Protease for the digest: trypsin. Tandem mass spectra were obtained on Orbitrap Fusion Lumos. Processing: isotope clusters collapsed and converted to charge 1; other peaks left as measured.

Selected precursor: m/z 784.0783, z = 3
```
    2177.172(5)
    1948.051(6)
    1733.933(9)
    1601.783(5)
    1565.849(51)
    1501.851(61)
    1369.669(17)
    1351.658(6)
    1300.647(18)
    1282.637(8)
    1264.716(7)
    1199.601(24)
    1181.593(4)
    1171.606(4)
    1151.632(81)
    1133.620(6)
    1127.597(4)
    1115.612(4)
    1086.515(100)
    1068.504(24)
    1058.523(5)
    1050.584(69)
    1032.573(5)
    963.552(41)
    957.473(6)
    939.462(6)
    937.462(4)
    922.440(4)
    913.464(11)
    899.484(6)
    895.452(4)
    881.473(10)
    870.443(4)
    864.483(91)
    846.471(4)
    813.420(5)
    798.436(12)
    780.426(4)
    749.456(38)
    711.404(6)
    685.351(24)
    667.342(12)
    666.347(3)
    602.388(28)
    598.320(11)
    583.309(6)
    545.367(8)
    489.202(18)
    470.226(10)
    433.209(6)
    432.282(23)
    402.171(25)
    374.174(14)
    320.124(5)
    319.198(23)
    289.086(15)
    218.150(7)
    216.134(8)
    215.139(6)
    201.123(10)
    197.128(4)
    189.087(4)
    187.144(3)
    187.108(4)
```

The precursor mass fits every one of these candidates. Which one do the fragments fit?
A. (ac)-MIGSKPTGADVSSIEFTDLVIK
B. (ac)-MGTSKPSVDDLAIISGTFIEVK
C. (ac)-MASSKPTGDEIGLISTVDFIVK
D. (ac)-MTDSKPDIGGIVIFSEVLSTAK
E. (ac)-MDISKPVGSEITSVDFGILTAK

(ac)-MDISKPVGSEITSVDFGILTAK (E). How many b and y ions match? 1 for A, 1 for B, 1 for C, 4 for D and 23 for E.

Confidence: 0.99
What each peak is: y(2) (218.150), y(3) (319.198), y(4) (432.282), y(5) (545.367), y(6) (602.388), y(7) (749.456), y(8) (864.483), y(9) (963.552), y(10) (1050.584), y(11) (1151.632), y(12) (1264.716), y(17) (1733.933), y(21) (2177.172), b(2) (289.086), b(3) (402.171), b(4) (489.202), b(7) (813.420), b(8) (870.443), b(9) (957.473), b(10) (1086.515), b(11) (1199.601), b(12) (1300.647), b(15) (1601.783), y(2)-NH3 (201.123), y(8)-H2O (846.471), y(10)-H2O (1032.573), y(11)-H2O (1133.620), b(9)-H2O (939.462), b(10)-H2O (1068.504), b(11)-H2O (1181.593), b(12)-H2O (1282.637), b(13)-H2O (1369.669), b(20)-NH3^2 (1058.523), a(3) (374.174), a(11) (1171.606), internal SV (187.108), internal IT-CO (187.144), internal TS (189.087), internal PV (197.128), internal IT (215.139), internal SK (216.134), internal DFG (320.124), internal DFGI (433.209), internal PVGSE (470.226), internal PVGSEI (583.309)